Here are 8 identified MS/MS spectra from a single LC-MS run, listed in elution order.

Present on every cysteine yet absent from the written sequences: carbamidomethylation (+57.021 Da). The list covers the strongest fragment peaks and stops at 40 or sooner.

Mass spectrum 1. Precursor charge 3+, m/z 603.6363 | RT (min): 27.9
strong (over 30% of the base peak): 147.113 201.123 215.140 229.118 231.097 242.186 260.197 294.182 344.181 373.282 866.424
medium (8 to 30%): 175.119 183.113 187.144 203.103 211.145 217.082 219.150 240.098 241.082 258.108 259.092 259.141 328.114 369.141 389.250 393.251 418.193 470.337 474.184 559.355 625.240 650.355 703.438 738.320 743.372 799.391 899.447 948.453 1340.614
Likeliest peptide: VEIKTNEESEEQVFK, probability 90%
Intensity explained: 31%
Fragment ions: a2 201.123; y1 147.113; b2 229.118; y2 294.182; y7 866.424; y5 650.355; internal-TNEE 474.184; y3 393.251

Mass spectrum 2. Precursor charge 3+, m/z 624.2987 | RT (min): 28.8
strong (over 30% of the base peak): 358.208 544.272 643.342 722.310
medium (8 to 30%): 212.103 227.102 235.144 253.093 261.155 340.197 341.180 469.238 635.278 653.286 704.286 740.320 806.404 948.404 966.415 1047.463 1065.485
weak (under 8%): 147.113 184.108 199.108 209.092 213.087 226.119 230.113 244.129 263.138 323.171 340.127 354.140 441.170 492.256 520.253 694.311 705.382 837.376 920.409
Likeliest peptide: EGLTHDSPEVYVGEPNK, probability 99%
Intensity explained: 89%
Fragment ions: y3 358.208; y5 544.272; b7-H2O 722.310; y6 643.342; b9 966.415; internal-PN 212.103; b9-H2O 948.404; b6-H2O 635.278; b7 740.320; internal-VY-CO 235.144; y7 806.404; y2 261.155; y3-NH3 341.180; b10 1065.485; internal-PE 227.102; b6 653.286; y3-H2O 340.197; internal-HD 253.093; y4-H2O 469.238; y4++ 244.129; b5-H2O 520.253; internal-VY 263.138; internal-HDS 340.127; internal-PN-CO 184.108; y1 147.113; b8 837.376; internal-THDS 441.170; internal-PE-H2O 209.092; internal-PE-CO 199.108; internal-THD 354.140

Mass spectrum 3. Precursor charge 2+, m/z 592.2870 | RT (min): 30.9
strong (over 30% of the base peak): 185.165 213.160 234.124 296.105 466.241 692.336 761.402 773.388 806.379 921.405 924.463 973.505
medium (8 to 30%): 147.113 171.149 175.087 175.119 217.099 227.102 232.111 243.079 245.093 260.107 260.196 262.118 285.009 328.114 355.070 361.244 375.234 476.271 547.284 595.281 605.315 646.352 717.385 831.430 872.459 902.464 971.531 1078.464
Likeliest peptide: VCYGVEDTLK, probability 99%
Intensity explained: 17%
Fragment ions: y7 761.402; y8 924.463; b2 260.107; y3 361.244; y1 147.113; y4 476.271; y5 605.315; a2 232.111; y2 260.196
Probably co-isolated: NFDNPESGFR, charge 2, m/z 591.76; its peaks: y1 175.119; b2 262.118; y4 466.241; y5 595.281; y6 692.336; y7 806.379; y8 921.405

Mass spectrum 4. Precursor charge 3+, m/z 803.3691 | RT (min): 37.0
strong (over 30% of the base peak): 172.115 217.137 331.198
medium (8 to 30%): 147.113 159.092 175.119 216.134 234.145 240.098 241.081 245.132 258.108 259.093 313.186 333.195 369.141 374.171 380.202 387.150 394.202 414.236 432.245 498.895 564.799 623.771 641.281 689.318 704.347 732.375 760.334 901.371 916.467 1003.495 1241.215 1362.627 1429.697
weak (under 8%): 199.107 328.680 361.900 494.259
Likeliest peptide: MLEEQEASKGTDDEINWTPSK, probability 90%
Intensity explained: 69%
Fragment ions: a2 217.137; y3 331.198; b2 245.132; y4 432.245; y2 234.145; y12 1362.627; internal-EE-H2O 241.081; internal-EEQ-H2O 369.141; y3-H2O 313.186; immonium W 159.092; y1 147.113; y2-H2O 216.134; internal-EQ 258.108; b3 374.171; b8-NH3 901.371; internal-EEQ 387.150; internal-EQ-H2O 240.098; y6 732.375; y4-H2O 414.236; internal-EE 259.093; internal-TP 199.107

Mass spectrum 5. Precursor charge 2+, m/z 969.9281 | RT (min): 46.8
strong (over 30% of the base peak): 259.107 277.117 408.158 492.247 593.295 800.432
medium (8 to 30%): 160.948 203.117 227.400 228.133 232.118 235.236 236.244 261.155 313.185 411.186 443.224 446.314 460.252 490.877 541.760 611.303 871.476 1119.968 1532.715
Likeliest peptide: [Acetyl]-SFMEDSQNSAPGSVQANK, probability 90%
Intensity explained: 54%
Fragment ions: y8 800.432; b2-H2O 259.107; b2 277.117; b3 408.158; y2 261.155; y4 460.252; y9 871.476; y4-NH3 443.224; internal-VQ 228.133

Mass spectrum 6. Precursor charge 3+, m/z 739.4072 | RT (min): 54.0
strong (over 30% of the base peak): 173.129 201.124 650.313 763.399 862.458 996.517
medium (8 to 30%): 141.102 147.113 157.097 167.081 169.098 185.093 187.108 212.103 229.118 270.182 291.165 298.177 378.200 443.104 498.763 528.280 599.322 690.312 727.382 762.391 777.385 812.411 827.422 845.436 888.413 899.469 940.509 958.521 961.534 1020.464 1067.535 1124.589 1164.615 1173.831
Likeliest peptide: VDKSNTVTLPSIVVIGSQSSGK, probability 90%
Intensity explained: 43%
Fragment ions: y7 650.313; y8 763.399; y9 862.458; y1 147.113; b9 958.521; internal-LPS 298.177; b11-H2O 1124.589; y3 291.165; b9-H2O 940.509; b8 845.436; b10++ 528.280; y4 378.200; b8-H2O 827.422; y10 961.534; a2 187.108; internal-VIG 270.182

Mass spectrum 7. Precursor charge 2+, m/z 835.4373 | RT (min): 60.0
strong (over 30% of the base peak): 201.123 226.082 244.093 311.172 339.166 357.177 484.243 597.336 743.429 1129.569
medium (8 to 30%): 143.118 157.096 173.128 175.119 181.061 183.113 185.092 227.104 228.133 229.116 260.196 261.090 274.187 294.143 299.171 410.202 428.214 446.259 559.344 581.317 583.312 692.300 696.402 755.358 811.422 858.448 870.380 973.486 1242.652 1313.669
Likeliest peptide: ENIALGVDDPSLADIK, probability 99%
Intensity explained: 66%
Fragment ions: b2 244.093; y7 743.429; b2-H2O 226.082; b3 357.177; b3-H2O 339.166; internal-SL 201.123; y11 1129.569; y2 260.196; internal-NI 228.133; y4 446.259; y12 1242.652; b4 428.214; internal-SL-CO 173.128; internal-NIA 299.171; y8 858.448; b4-H2O 410.202; y5 559.344; internal-PS 185.092; y9 973.486; internal-SL-H2O 183.113; internal-DI 229.116; internal-GV 157.096

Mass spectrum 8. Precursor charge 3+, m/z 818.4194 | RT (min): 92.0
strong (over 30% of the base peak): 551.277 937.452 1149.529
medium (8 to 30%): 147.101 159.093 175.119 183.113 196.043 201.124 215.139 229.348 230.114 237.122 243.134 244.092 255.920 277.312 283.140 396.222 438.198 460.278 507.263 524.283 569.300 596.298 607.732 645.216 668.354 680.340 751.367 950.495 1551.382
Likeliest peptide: EPTQLVPANIQIPDWAAEFASR, probability 90%
Intensity explained: 64%
Fragment ions: y10 1149.529; y8 937.452; b5-H2O 551.277; y6 680.340; b6 668.354; y7 751.367; b9 950.495; b4-H2O 438.198; b5 569.300; internal-PANI 396.222; internal-TQ 230.114; internal-PAN 283.140; internal-PANIQ 524.283; y1 175.119; immonium W 159.093

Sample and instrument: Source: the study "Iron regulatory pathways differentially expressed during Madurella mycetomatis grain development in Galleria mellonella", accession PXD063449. Species: Madurella mycetomatis. Sample conditions: strain: MM55; material: mycelia; treatment: iron limitation; time: 7 days; medium: iron-deplete yeast nitrogen base with glucose and glutamine, pH 6.5; extract: SDS lysate, FASP tryptic digest. Digested with trypsin. Measured on Q Exactive (HCD).